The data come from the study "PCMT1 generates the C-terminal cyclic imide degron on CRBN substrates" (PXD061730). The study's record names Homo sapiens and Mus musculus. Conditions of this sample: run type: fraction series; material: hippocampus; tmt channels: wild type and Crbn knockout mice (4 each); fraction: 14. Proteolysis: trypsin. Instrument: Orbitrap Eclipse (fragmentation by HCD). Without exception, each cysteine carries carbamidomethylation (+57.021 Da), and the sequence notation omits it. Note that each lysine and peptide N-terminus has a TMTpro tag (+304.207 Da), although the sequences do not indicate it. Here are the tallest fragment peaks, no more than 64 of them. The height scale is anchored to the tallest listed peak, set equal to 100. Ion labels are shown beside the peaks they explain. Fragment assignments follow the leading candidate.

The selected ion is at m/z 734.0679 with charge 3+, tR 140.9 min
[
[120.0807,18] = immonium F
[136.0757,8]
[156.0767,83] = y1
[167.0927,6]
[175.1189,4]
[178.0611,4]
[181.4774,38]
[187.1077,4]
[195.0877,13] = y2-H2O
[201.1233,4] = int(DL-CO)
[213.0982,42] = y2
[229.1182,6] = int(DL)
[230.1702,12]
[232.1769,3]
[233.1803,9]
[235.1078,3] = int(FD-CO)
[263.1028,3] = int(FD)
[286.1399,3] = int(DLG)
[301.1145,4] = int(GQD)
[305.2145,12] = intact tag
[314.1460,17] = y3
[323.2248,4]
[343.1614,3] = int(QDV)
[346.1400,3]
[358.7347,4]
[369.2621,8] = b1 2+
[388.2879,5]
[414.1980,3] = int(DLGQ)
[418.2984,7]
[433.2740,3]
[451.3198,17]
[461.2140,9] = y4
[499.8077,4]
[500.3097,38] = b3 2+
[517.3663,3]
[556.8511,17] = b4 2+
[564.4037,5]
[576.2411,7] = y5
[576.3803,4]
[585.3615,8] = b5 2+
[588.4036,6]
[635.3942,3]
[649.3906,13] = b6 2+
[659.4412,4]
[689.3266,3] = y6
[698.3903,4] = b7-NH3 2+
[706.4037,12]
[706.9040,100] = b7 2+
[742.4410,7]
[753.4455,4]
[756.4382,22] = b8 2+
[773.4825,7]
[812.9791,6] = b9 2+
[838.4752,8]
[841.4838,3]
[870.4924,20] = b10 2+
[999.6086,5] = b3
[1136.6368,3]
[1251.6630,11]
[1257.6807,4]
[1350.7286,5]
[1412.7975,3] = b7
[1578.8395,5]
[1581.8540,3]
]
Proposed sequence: KFDLGQDVIDFTGH (near certain, 99%)
Mods: only the fixed ones | Explained intensity: 67% | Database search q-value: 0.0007 | Observed mass: 2199.182 Da | Peptide ends: one end was not made by the enzyme | Residues whose order the peaks leave open: F2-D3